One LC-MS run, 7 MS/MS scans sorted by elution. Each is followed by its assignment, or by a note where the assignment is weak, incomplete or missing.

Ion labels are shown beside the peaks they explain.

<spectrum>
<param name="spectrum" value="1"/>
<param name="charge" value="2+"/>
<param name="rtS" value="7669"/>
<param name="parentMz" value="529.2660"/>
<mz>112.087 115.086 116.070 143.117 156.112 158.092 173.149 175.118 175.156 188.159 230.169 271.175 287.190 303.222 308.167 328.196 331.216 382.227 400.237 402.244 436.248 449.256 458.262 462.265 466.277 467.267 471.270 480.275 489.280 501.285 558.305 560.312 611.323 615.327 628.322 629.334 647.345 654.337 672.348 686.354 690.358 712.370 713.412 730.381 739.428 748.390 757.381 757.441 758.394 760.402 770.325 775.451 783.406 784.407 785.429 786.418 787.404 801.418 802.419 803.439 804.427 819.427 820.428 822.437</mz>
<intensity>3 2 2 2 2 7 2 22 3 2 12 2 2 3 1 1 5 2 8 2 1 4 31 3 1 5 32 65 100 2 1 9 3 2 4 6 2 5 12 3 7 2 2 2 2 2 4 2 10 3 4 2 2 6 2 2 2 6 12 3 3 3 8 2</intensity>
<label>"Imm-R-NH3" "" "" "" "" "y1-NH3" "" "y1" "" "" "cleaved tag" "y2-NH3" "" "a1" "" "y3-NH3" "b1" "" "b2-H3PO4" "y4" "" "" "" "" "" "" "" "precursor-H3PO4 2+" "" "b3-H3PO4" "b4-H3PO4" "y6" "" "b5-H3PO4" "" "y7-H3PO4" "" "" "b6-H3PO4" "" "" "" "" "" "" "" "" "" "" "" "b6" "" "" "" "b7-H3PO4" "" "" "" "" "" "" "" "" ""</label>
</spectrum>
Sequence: (tmt)-TS(ph)TGGGIR 0.95
Monoisotopic mass: 1056.5168 Da
Precursor mass error: +0.6 ppm
Explained intensity: 36%
Residues whose order the peaks leave open: T3-G4

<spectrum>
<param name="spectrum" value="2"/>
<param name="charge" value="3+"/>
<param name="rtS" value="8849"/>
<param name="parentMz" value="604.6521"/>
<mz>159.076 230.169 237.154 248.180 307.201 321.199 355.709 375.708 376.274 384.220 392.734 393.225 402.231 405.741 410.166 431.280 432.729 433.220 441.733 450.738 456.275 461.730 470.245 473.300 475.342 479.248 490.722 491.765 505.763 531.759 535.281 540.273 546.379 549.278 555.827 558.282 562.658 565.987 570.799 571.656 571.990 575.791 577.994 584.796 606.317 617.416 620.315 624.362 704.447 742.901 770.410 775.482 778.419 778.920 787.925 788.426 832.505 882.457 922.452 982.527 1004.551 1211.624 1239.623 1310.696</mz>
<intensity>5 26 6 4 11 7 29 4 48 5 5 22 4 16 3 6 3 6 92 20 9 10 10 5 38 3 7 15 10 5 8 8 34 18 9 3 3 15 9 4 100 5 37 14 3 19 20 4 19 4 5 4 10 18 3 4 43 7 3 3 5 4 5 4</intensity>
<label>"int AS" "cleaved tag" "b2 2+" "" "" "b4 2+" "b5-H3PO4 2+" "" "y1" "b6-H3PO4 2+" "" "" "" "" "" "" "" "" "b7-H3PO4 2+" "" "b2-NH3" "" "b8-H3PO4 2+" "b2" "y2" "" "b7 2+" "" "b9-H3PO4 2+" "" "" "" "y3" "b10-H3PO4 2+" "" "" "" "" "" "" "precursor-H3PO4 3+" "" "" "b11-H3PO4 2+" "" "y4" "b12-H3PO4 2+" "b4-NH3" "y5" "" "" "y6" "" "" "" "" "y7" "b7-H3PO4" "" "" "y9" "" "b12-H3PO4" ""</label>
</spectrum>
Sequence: (tmt)-SRPAS(ph)GDGASAAVK(tmt) 0.99
Monoisotopic mass: 1810.9344 Da
Precursor mass error: +0.0 ppm
Explained intensity: 66%
Residues whose order the peaks leave open: S1-R2, P3-A4, G6-D7

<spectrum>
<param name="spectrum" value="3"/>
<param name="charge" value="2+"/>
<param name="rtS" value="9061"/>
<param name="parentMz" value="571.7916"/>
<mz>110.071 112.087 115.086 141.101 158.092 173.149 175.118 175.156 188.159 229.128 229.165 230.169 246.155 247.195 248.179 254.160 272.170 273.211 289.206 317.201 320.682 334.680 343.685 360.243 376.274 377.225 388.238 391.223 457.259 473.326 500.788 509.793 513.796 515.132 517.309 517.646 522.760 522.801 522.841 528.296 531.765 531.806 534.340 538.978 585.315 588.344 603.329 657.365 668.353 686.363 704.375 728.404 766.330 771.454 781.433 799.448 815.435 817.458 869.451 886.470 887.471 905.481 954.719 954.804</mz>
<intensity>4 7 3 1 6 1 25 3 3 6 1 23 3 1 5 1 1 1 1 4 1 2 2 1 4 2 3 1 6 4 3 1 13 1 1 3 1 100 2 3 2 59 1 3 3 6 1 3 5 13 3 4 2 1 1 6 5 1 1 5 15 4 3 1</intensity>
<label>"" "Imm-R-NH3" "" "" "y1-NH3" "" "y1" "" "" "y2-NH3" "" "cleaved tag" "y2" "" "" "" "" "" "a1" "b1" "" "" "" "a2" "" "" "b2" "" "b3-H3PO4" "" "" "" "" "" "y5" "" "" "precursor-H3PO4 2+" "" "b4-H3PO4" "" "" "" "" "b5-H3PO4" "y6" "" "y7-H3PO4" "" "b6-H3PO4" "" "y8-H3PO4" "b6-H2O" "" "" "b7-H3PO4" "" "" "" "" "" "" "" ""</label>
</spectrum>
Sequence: (tmt)-SAS(ph)AGTLAR 0.99
Monoisotopic mass: 1141.5695 Da
Precursor mass error: -0.8 ppm
Explained intensity: 56%
Residues whose order the peaks leave open: G5-L7

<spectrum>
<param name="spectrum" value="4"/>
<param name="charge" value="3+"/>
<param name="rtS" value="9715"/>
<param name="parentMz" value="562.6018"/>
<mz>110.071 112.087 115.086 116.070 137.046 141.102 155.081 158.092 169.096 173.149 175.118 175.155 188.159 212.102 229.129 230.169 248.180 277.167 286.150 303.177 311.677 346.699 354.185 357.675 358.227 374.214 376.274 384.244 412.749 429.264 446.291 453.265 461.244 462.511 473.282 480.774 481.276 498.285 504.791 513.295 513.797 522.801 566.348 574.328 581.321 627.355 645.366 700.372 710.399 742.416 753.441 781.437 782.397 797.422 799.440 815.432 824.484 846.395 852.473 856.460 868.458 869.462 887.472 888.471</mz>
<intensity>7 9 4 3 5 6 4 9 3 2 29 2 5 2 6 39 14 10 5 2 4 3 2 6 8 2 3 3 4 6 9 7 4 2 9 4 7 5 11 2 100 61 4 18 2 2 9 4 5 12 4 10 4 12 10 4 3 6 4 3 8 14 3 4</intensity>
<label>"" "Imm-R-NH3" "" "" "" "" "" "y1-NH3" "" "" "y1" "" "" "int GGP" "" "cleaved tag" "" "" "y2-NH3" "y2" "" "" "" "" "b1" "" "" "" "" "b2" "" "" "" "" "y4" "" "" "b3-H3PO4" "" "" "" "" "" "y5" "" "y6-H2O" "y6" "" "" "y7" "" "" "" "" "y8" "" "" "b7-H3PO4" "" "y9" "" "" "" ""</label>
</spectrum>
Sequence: (tmt)-QAS(ph)M(ox)SGGPATGLQR 0.70; alternatively (tmt)-QASM(ox)S(ph)GGPATGLQR 0.30

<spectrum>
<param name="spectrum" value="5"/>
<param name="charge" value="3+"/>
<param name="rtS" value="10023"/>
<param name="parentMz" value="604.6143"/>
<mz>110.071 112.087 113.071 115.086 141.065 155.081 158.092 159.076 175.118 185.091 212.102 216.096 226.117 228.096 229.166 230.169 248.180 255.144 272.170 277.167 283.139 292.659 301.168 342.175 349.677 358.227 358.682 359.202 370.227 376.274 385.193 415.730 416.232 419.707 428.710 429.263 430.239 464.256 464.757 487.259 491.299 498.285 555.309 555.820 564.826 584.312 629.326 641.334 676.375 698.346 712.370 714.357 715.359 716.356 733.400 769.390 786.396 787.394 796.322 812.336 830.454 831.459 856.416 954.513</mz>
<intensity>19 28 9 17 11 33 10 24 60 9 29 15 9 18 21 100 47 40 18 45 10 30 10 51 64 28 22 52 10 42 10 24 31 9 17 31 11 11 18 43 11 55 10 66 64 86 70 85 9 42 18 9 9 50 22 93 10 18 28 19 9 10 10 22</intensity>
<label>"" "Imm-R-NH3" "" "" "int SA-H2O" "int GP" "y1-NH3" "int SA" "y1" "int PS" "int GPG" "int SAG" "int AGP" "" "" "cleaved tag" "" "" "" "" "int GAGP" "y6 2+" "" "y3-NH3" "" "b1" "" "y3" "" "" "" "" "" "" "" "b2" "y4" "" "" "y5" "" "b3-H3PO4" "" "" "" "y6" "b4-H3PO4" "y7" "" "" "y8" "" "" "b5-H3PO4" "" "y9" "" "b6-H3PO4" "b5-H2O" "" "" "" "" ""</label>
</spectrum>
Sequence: (tmt)-QAS(ph)MSASAGAGPGAPSR 0.99
Monoisotopic mass: 1810.8236 Da
Precursor mass error: -1.4 ppm
Explained intensity: 57%
Residues whose order the peaks leave open: S3-A8, P15-S16

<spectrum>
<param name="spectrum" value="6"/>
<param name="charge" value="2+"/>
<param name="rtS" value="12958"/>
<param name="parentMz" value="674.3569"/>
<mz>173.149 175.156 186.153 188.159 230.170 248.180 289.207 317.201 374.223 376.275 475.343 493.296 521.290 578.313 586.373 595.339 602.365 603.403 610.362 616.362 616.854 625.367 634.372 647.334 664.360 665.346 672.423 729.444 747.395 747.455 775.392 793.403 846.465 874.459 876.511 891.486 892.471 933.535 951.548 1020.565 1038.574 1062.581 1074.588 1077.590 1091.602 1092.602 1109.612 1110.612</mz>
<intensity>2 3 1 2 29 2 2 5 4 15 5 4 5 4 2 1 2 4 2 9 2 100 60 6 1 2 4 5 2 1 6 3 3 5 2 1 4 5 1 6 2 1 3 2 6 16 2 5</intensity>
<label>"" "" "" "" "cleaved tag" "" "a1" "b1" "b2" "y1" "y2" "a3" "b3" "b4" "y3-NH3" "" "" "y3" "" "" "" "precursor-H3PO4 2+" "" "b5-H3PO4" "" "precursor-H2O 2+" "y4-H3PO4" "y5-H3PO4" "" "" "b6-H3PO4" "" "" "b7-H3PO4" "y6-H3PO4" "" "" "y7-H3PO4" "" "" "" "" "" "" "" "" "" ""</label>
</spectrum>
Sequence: (tmt)-SGFGS(ph)QVK(tmt) 0.99
Monoisotopic mass: 1346.7001 Da
Precursor mass error: -0.6 ppm
Explained intensity: 59%
Residues whose order the peaks leave open: none

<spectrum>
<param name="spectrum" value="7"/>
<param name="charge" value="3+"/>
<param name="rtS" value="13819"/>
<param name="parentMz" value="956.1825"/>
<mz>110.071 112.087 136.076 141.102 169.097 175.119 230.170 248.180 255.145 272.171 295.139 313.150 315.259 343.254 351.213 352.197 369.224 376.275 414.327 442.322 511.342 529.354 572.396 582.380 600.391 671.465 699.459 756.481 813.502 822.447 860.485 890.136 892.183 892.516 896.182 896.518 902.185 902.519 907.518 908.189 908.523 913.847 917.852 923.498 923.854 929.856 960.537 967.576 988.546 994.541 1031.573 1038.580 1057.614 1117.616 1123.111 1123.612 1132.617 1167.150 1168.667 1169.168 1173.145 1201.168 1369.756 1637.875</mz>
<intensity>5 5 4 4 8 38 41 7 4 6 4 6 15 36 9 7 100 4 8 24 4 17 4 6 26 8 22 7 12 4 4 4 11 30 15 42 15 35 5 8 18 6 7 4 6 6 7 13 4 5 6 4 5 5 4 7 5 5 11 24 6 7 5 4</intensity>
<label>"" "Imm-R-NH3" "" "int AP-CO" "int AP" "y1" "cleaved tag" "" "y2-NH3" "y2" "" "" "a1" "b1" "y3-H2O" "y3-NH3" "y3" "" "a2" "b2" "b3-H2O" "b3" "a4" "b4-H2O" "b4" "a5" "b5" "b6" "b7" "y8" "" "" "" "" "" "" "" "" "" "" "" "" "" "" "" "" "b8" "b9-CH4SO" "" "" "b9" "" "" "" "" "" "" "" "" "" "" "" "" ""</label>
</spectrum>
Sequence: (tmt)-LVSAVGGM(ox)APS(ph)QPALALRPAPSTPPR 0.65; alternatively (tmt)-LVSAVGGM(ox)APSQPALALRPAPST(ph)PPR 0.25; alternatively (tmt)-LVSAVGGM(ox)APSQPALALRPAPS(ph)TPPR 0.05

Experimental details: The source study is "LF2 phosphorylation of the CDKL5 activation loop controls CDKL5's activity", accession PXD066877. The sample is from Chlamydomonas reinhardtii. The digest was prepared with trypsin. Peptide fragmentation: HCD.